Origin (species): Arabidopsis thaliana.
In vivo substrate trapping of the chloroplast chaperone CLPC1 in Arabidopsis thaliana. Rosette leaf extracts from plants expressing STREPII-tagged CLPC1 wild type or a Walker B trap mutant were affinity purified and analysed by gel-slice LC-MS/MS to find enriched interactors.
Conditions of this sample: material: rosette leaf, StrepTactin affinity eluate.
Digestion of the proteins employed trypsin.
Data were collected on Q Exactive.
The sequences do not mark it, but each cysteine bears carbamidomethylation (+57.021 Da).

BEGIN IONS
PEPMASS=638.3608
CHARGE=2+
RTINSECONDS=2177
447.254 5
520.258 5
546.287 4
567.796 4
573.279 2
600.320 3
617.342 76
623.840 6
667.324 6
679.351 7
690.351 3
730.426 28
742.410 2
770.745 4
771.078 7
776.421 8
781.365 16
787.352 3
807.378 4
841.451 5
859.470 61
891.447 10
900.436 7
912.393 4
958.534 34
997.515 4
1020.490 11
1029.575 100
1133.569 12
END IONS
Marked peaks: y5 = 617.342, y6 = 730.426, y7 = 859.470, y8 = 958.534, y9 = 1029.575, y5-NH3 = 600.320, y7-H2O = 841.451
Shortlist:
* FVAVEIPFTPR - 0.99
PTMs: none
Calculated mass: 1274.7023 Da
Precursor mass error: +3.7 ppm
Bond coverage: 5 of 10
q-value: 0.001
Peptide ends: one end was not made by the enzyme
Residues whose order the peaks leave open: F1-V2, P7-R11